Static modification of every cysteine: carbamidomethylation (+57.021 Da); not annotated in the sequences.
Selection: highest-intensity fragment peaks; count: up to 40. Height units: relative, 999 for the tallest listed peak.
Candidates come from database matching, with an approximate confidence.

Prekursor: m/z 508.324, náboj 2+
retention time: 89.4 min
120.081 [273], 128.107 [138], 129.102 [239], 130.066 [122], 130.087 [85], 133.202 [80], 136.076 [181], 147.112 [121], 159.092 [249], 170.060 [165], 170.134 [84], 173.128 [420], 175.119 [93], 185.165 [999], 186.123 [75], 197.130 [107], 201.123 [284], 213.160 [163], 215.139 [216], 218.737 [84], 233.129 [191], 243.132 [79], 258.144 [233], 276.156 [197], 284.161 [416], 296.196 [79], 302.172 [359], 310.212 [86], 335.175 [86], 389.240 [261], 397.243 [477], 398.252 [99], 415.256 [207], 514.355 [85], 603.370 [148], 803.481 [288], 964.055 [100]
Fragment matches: 147.112 (y1), 276.156 (y2), 389.240 (y3), 603.370 (y5), 803.481 (y7), 213.160 (b2), 129.102 (y1-H2O), 130.087 (y1-NH3), 258.144 (y2-H2O), 185.165 (a2), 284.161 (int(SLT-H2O)), 302.172 (int(SLT)), 415.256 (int(LSLT))
First choice: VLSLTLIEK (99%)
Elemental formula: C47H86N10O14 | Matched intensity: 49% | Observed mass: 1014.633 Da | Residues the ladder does not order: V1-L2, S3-L4, T5-L6

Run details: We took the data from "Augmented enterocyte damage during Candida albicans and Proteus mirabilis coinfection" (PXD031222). The study covers Candida albicans and Proteus mirabilis HI4320. The sample: strain: HI4320; medium: KBM cell culture medium; treatment: none (unconditioned medium); time: 5 h. Digest: trypsin. The measurements were made on Q Exactive HF.